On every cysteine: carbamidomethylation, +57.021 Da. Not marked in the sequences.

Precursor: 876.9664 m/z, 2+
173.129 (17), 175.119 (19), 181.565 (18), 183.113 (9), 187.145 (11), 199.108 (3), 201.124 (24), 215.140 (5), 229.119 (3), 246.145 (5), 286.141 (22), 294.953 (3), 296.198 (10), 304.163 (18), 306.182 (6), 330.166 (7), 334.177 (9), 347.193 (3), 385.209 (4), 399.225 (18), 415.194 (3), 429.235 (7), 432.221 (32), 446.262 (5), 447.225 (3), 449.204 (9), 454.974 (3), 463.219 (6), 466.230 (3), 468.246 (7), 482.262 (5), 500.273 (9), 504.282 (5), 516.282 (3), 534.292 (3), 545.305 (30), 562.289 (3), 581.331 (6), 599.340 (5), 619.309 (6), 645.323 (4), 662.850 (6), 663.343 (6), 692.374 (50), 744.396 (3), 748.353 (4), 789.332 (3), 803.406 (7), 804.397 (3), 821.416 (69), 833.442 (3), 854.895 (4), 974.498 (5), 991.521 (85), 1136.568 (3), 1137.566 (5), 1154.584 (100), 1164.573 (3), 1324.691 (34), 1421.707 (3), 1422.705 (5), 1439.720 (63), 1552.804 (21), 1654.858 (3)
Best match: VTIDK[Acetyl]YK[Acetyl]EFLQER 90%
Modifications: acetylation on K5 and acetylation on K7 | Formula: C80H125N19O25 | Explained intensity: 89% | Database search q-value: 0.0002 | Source protein: Sphingolipid C4-hydroxylase SUR2 (SUR2, P38992) | Residues: 312-324 | Observed mass: 1751.918 Da
Annotation: y8 1154.584, y7 991.521, y6 821.416, y10 1439.720, y5 692.374, y9 1324.691, y3 432.221, y4 545.305, b2 201.124, internal-DK[Acetyl] 286.141, y11 1552.804, y1 175.119, y2 304.163, internal-IDK[Acetyl] 399.225, a2 173.129, internal-TI-CO 187.145, b3-H2O 296.198, internal-TIDK[Acetyl] 500.273, b2-H2O 183.113, internal-DK[Acetyl]Y 449.204, internal-K[Acetyl]Y 334.177, b4 429.235, y6-H2O 803.406, internal-TID 330.166, internal-K[Acetyl]Y-CO 306.182, b5-H2O 581.331, internal-YK[Acetyl]E 463.219, y9++ 662.850, internal-DK[Acetyl]YK[Acetyl] 619.309, internal-K[Acetyl]YK[Acetyl] 504.282, y10-NH3 1422.705, internal-TI 215.140, y8-NH3 1137.566, y7-NH3 974.498, b5 599.340, y6-NH3 804.397, internal-IDK[Acetyl]Y 562.289, y8-H2O 1136.568, internal-K[Acetyl]EF 447.225, y3-NH3 415.194, y10-H2O 1421.707, internal-ID 229.119, b6-H2O 744.396

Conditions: Sample species: Saccharomyces cerevisiae. The sample: material: cells; medium: medium lacking leucine and uracil. enzyme=trypsin. MS/MS on Orbitrap Eclipse, fragmentation by HCD.